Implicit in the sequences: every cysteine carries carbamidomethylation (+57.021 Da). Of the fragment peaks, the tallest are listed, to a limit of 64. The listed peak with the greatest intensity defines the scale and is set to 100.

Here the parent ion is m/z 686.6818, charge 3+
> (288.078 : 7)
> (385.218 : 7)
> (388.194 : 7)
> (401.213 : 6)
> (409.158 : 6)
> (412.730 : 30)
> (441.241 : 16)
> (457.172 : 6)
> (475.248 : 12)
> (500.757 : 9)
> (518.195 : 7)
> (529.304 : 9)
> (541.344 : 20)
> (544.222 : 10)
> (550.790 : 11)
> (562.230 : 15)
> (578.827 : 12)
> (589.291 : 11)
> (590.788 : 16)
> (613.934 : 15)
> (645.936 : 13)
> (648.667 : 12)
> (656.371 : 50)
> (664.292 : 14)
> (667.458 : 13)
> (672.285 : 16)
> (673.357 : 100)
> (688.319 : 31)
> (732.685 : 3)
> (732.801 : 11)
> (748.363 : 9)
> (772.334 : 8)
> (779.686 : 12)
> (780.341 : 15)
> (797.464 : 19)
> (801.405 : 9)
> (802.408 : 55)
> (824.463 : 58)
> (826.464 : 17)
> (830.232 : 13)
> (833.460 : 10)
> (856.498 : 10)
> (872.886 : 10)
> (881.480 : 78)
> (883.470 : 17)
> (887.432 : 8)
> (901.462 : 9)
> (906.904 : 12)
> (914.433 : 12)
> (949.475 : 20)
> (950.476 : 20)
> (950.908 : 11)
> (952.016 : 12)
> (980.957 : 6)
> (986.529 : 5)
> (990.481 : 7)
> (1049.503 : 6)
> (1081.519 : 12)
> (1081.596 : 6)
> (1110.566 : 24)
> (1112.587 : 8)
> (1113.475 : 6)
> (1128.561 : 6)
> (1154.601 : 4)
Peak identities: 673.357 = y6, 802.408 = y7 +E, 949.475 = y8 +F, 475.248 = y8^2, 589.291 = y10^2 +PM, 541.344 = b5, 656.371 = b6 +D, 824.463 = b8 +PA, 412.730 = b8^2, 881.480 = b9 +G, 441.241 = b9^2, 385.218 = y3-NH3, 562.230 = internal-PMFEG, 950.476 = y8 iso1
Matches:
- RITGLDPAGPMFEGVDINR (prob. 90%)
Modified residues: none
Chemical formula: C89H144N26O28S
Calculated monoisotopic mass: 2057.0364 Da
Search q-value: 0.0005
Protein: Endothelial lipase (Lipg, Q9WVG5)
Species: Mus musculus
Observed mass: 2057.024 Da
Cleavage: one end was not made by the enzyme

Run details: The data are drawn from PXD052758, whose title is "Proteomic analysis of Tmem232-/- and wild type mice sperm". The sample was obtained from Mus musculus. Experimental condition: material: sperm from caudal epididymis; time: 8 weeks old; multiplexed genotypes: Tmem232 knockout and wild type. Peptides were generated by digestion with trypsin. These spectra were measured on timsTOF Pro. Peaks come from MaxQuant's processed lists, in which most multiply charged fragments are given as 1+.